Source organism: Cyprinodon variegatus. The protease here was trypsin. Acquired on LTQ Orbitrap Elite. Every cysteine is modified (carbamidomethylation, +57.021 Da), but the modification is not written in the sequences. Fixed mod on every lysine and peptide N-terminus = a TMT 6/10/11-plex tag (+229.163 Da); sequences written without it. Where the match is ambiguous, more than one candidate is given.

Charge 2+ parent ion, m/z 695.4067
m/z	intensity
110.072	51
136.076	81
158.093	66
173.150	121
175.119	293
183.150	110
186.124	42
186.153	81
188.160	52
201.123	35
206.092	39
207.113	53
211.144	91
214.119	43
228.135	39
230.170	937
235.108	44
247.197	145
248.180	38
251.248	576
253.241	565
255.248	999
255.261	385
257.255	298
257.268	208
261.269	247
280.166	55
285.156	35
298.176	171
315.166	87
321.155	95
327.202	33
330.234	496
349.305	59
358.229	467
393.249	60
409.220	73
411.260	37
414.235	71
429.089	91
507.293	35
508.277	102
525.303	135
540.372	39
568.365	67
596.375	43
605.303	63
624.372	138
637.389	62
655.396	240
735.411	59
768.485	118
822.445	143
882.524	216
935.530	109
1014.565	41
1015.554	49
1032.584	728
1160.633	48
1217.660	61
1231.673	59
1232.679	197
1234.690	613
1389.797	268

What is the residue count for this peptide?
It has 10 residues.

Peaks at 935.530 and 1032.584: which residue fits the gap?
The distance between the peaks is 97.054, which fits the residue mass of proline (P), 97.053.

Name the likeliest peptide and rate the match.
QPLSLNVAYR 0.99

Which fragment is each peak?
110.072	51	unassigned
136.076	81	imm(Y)
158.093	66	y1-NH3
173.150	121	unassigned
175.119	293	y1
183.150	110	unassigned
186.124	42	unassigned
186.153	81	unassigned
188.160	52	unassigned
201.123	35	unassigned
206.092	39	unassigned
207.113	53	unassigned
211.144	91	unassigned
214.119	43	unassigned
228.135	39	unassigned
230.170	937	whole tag
235.108	44	unassigned
247.197	145	unassigned
248.180	38	unassigned
251.248	576	unassigned
253.241	565	unassigned
255.248	999	unassigned
255.261	385	unassigned
257.255	298	unassigned
257.268	208	unassigned
261.269	247	unassigned
280.166	55	internal-PLS-H2O
285.156	35	internal-NVA
298.176	171	internal-PLS
315.166	87	internal-SLN
321.155	95	y2-NH3
327.202	33	internal-LNV
330.234	496	a1
349.305	59	unassigned
358.229	467	b1
393.249	60	unassigned
409.220	73	y3
411.260	37	internal-PLSL
414.235	71	internal-SLNV
429.089	91	unassigned
507.293	35	unassigned
508.277	102	y9-NH3^2
525.303	135	internal-PLSLN
540.372	39	a3
568.365	67	b3
596.375	43	unassigned
605.303	63	y5-NH3
624.372	138	internal-PLSLNV
637.389	62	b4-H2O
655.396	240	b4
735.411	59	y6
768.485	118	b5
822.445	143	y7
882.524	216	b6
935.530	109	y8
1014.565	41	y9-H2O
1015.554	49	y9-NH3
1032.584	728	y9
1160.633	48	unassigned
1217.660	61	unassigned
1231.673	59	unassigned
1232.679	197	unassigned
1234.690	613	unassigned
1389.797	268	prec

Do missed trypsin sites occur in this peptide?
Missed cleavages: none.